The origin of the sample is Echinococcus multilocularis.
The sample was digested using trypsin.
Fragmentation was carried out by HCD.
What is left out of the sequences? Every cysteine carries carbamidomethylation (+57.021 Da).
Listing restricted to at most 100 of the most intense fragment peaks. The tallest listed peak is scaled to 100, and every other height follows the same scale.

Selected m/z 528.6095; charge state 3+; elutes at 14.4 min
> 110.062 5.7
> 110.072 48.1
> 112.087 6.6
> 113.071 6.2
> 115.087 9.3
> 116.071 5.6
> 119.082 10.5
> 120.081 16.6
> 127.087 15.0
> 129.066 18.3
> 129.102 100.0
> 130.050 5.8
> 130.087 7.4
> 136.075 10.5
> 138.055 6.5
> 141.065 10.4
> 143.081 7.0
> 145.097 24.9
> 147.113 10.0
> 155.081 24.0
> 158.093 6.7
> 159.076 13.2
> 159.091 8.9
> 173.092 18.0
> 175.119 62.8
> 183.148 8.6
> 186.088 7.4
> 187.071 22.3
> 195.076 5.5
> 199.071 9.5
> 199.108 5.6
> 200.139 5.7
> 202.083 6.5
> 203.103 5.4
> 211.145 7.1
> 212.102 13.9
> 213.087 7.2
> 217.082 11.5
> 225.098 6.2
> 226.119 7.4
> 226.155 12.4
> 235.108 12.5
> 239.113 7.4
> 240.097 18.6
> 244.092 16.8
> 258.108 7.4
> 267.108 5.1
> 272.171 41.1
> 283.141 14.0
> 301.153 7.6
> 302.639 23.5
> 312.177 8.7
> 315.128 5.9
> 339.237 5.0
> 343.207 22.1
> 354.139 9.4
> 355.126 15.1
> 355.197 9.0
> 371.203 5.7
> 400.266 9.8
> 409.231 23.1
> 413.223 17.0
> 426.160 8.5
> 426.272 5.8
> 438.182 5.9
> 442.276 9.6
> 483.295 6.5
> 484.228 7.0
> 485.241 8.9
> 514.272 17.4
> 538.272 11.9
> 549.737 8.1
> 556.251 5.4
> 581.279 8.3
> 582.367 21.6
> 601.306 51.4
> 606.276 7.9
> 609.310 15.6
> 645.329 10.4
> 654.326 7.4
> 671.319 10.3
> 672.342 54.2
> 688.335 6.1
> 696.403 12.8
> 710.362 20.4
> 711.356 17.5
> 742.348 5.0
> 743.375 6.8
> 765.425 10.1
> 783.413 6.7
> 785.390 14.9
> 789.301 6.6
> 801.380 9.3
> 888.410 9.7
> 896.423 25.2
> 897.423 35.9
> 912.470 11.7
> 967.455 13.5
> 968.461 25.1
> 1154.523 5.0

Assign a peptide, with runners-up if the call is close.
KPLSGVNSEASTTHR
Est. probability: 99%

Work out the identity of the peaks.
110.07 = H immonium, 112.09 = R-17 immonium, 158.09 = y(1)-17, 175.12 = y(1), 226.16 = b(2), 301.15 = y(5)^2+, 312.18 = y(2), 339.24 = b(3), 355.20 = int PLSG, 413.22 = y(3), 426.27 = b(4), 483.30 = b(5), 514.27 = y(4), 582.37 = b(6), 601.31 = y(5), 654.33 = y(6)-18, 671.32 = y(13)-17^2+, 672.34 = y(6), 696.40 = b(7), 765.43 = b(8)-18, 801.38 = y(7), 888.41 = y(8), 912.47 = b(9)
Probably co-isolated: ATQGANAAGETAEHPR (3+, m/z 527.59): 173.09 = b(2), 272.17 = y(2), 409.23 = y(3), 538.27 = y(4), 609.31 = y(5), 710.36 = y(6), 742.35 = b(9), 896.42 = y(8), 967.46 = y(9)